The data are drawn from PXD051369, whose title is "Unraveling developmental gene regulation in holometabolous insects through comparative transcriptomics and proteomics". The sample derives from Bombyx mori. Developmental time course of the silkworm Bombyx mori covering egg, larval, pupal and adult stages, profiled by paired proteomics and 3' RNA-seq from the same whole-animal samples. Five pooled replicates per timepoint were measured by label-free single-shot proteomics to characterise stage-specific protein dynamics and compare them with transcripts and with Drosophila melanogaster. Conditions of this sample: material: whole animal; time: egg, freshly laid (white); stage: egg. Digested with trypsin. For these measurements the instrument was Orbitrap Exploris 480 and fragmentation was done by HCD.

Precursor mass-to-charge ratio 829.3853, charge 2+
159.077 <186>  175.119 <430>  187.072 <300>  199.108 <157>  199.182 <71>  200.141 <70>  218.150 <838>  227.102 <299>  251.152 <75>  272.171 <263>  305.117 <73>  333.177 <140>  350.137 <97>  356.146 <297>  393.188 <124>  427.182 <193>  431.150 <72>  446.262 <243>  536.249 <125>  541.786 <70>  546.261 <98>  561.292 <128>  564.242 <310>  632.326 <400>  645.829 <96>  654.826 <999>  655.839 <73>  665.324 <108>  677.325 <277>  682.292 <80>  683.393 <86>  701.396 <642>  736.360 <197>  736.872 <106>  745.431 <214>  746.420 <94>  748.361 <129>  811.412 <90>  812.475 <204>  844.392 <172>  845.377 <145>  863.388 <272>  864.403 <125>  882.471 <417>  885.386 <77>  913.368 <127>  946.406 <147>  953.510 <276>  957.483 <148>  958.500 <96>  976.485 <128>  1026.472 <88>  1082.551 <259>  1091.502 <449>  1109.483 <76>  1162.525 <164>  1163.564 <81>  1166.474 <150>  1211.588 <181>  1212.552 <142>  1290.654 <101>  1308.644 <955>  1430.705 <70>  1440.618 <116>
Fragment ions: 218.15 is y2, 333.18 is y3, 446.26 is y4, 561.29 is y5, 632.33 is y6, 882.47 is y8, 953.51 is y9, 1082.55 is y10, 541.79 is y10(2+), 1211.59 is y11, 1308.64 is y12, 654.83 is y12(2+), 736.36 is y13(2+), 187.07 is b2, 350.14 is b3, 913.37 is b8, 1440.62 is b13, 200.14 is y2-18, 645.83 is y12-18(2+), 159.08 is a2, 199.11 is int. PE-28, 227.10 is int. PE, 251.15 is int. HI, 356.15 is int. PEE, 427.18 is int. PEEA, 564.24 is int. PEEAH, 677.33 is int. PEEAHI
Shortlist: {"DAYPEEAHIADLDAK": "99%"}
Mods: none | Molecular formula: C72H108N18O27 | Theoretical neutral mass: 1656.7631 Da | Precursor mass error: -4.3 ppm | Share of listed intensity explained: 57% | Bond coverage: 12 of 14 | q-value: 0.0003 | From protein: ATP-citrate synthase (A0A8R2R5N8) | Location: 245-259 | Precursor neutral mass: 1656.756 Da